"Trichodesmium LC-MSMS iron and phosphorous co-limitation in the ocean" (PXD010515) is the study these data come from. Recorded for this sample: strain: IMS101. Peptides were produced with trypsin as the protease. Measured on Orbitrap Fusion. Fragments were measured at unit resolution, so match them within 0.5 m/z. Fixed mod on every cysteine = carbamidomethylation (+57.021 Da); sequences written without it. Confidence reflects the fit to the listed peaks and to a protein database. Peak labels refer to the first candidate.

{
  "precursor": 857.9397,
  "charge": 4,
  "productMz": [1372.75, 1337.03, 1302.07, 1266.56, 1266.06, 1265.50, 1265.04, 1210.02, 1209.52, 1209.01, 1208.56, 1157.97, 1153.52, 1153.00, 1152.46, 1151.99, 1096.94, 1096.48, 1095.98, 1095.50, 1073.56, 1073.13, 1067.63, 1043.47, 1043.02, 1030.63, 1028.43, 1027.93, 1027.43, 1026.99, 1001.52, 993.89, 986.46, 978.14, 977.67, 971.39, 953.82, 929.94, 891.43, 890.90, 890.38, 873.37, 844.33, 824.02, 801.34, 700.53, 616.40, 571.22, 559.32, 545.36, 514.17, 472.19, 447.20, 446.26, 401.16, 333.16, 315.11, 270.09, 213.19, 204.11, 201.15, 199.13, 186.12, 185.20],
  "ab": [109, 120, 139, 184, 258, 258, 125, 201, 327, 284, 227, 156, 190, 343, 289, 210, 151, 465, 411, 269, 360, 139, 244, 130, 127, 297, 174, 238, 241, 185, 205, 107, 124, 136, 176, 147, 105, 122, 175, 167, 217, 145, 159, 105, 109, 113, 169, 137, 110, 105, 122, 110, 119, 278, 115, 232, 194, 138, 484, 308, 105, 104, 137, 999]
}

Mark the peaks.
y(2)+ +GK at 204.11, y(3)+ +E at 333.16, y(4)+ +I at 446.26, y(5)+ +V at 545.36, y(6)+ +A at 616.40, y(16)++ at 890.38, y(18)++ +CL at 1026.99, y(19)++ +H at 1095.98, y(20)++ +L at 1152.46, y(21)++ +I at 1209.01, y(22)++ +I at 1265.50, y(25)+++ +DDV at 953.82, y(29)+++ at 1073.13, b(2)+ +LV at 213.19, b(6)+ at 571.22, b(8)+ +DD at 801.34, b(18)++ at 978.14, y(3)-H2O+ at 315.11, a(2)+ at 185.20

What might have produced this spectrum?
LVESAADDVIILHCLPAHRDEEITDAVIEGK (confidence 99%)

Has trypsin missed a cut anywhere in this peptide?
Number missed: 1, directly after R19.

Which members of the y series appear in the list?
y2, y3, y4, y5, y6, y16, y18, y19, y20, y21, y22, y25 and y29.

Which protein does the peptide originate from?
Ornithine carbamoyltransferase (Tery_1323, Q116D0), residues 250 to 280.

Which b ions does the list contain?
b2, b6, b8 and b18.